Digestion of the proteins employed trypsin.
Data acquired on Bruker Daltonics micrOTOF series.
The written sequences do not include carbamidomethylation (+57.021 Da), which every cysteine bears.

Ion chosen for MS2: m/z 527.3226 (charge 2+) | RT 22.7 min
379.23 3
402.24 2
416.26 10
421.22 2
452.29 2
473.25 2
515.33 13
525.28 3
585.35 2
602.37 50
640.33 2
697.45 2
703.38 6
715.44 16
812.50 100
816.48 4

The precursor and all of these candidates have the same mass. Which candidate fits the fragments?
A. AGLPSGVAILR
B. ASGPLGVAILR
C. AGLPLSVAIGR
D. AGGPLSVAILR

The answer is C, AGLPLSVAIGR.

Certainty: firm
Explained peaks: 416.26 is y4+, 452.29 is b5+, 515.33 is y5+, 602.37 is y6+, 697.45 is y7-H2O+, 715.44 is y7+, 812.50 is y8+